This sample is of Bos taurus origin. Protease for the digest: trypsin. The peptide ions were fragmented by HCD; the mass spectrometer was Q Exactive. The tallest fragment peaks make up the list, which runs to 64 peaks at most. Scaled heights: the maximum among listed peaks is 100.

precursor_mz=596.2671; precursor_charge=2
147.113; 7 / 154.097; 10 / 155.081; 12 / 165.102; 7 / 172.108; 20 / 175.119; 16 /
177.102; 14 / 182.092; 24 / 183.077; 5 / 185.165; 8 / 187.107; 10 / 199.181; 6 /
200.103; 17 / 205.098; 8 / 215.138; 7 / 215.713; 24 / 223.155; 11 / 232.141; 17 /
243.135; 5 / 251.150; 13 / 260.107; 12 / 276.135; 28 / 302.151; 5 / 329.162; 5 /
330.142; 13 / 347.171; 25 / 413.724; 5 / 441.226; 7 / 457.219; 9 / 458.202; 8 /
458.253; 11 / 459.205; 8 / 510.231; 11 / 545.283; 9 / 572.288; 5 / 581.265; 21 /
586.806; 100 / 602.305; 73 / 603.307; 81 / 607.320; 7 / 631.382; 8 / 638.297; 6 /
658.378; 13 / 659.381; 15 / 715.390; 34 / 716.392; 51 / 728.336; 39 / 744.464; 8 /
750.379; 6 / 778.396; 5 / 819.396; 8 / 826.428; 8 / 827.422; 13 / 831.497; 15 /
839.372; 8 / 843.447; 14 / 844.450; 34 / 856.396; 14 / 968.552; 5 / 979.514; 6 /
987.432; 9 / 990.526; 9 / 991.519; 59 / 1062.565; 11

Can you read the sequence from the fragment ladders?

The precursor is at m/z 596.2671, its charge is 2+, and its neutral mass is 1190.520 Da.

Reading from the C-terminal end, the y series starts at water plus a proton (19.018):
y1 175.119: +156.101 = R
y2 232.141: +57.022 = G
y3 347.171: +115.030 = D
y4 510.231: +163.060 = Y
y5 581.265: +71.034 = A
y6 728.336: +147.071 = F
y7 856.396: +128.060 = Q
y8 987.432: +131.036 = M
Step from the final y ion to the whole peptide (MH+): 204.09 = a gap, perhaps F + G

That gives (204.09 Da)MQFAYDGR; these steps do not settle the rest.

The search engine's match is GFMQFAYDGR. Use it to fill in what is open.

- GF: calculated 204.090, observed 204.09
The whole peptide comes to 1190.518 Da, against 1190.520 measured.

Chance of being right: 99%
Peak annotations:
  175.119 y1
  177.102 a2
  205.098 b2
  232.141 y2
  330.142 y3-NH3
  347.171 y3
  510.231 y4
  581.265 y5
  728.336 y6
  839.372 y7-NH3
  856.396 y7
  987.432 y8
Probably co-isolated: QAFQIGSPWR/2 at m/z 595.31, with b2 200.103, y3 458.253, y4 545.283, y5 602.305, y6 715.390, y7 843.447